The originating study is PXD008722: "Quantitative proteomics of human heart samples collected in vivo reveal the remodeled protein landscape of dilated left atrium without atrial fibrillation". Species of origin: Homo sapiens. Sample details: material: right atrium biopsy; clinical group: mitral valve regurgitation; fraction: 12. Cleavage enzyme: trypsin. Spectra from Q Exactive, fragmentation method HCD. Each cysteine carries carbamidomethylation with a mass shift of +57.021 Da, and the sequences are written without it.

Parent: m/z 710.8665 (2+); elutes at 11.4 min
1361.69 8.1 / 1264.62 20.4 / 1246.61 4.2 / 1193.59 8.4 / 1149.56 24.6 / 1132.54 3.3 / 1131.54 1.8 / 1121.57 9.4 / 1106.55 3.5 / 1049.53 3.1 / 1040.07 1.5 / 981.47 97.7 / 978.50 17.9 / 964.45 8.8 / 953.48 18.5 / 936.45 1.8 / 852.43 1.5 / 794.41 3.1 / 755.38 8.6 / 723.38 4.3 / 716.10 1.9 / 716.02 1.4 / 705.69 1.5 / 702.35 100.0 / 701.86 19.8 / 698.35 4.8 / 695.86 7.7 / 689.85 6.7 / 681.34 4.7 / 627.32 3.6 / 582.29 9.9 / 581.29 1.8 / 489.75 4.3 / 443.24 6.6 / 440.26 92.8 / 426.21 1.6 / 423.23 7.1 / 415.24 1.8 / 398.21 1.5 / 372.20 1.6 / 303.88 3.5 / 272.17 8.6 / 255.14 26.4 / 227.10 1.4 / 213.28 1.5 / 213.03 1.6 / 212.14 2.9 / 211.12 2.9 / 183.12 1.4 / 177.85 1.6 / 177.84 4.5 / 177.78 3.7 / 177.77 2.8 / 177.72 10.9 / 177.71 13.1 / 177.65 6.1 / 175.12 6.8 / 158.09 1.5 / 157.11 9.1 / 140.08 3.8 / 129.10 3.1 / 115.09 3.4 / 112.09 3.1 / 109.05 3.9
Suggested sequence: RASGAPSAGPEPAPR
Conf.: 99%
Could also be: none in contention
Molecular formula: C59H97N21O20 | Calculated monoisotopic mass: 1419.7219 Da | Precursor mass error: -2.4 ppm | Explained intensity: 82% | Bond coverage: 12 of 14 | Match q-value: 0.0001 | Order not shown by the fragments: P6-S7, P12-A13
Explained peaks: [(112.09, "imm(R-17)"), (157.11, "y1-18"), (158.09, "y1-17"), (175.12, "y1"), (211.12, "b2-17"), (227.10, "internal-PE"), (255.14, "y2-17"), (272.17, "y2"), (372.20, "b4"), (415.24, "a5"), (423.23, "y4-17"), (426.21, "b5-17"), (440.26, "y4"), (443.24, "b5"), (489.75, "y10(2+)"), (627.32, "b7"), (698.35, "b8"), (701.86, "precursor-18(2+)"), (702.35, "precursor-17(2+)"), (723.38, "y7"), (755.38, "b9"), (794.41, "y8"), (852.43, "b10"), (953.48, "a11"), (964.45, "b11-17"), (978.50, "y10"), (981.47, "b11"), (1049.53, "y11"), (1106.55, "y12"), (1121.57, "a13"), (1131.54, "b13-18"), (1132.54, "b13-17"), (1149.56, "b13"), (1193.59, "y13"), (1246.61, "b14"), (1264.62, "y14")]